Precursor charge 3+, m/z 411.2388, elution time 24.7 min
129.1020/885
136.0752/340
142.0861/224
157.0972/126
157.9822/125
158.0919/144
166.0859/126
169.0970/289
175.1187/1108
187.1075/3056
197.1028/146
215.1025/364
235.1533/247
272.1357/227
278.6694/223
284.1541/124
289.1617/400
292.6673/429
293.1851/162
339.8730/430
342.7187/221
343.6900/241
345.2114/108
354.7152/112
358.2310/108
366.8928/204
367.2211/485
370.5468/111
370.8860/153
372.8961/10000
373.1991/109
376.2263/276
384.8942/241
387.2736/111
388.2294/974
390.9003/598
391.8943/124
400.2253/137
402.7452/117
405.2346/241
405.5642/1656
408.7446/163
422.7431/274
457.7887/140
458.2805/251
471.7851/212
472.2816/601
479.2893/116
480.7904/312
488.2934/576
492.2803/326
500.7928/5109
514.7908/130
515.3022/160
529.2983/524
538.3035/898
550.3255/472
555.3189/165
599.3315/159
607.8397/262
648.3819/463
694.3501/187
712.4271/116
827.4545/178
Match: DVGRRFLVNR
Estimated probability: 0.99
Other possibilities: none
Elemental formula: C53H90N20O14; Theoretical neutral mass: 1230.6945 Da; Matched intensity: 76%; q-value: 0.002; Protein: 6-phosphofructo-2-kinase/fructose-2,6-bisphosphatase 3 (PFKFB3, Q16875); Organism: Homo sapiens; Residues whose order the peaks leave open: F6-L7
Peak identities:
372.8961 y9^3+
500.7928 y8-17^2+
187.1075 a2
405.5642 precursor-17^3+
175.1187 y1
388.2294 y3
129.1020 VG-28 internal
472.2816 b8^2+
529.2983 b9^2+
550.3255 y9-17^2+
648.3819 y5
339.8730 y8^3+
292.6673 b5^2+
289.1617 y2
215.1025 b2
480.7904 y7^2+
422.7431 b7^2+
405.2346 precursor-18^3+
272.1357 y2-17
827.4545 b7-17
158.0919 y1-17
157.0972 VG internal
284.1541 b5-17^2+
402.7452 y6^2+

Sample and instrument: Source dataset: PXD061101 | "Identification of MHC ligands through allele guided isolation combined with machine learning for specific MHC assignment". Derived from Homo sapiens. Sample details: strain: LP-1; material: cell line MHC class I immunopeptides; extract: 50% acetonitrile C18 elution. Proteolytic digestion was not part of the sample preparation. Acquisition details: instrument Q Exactive, fragmentation HCD.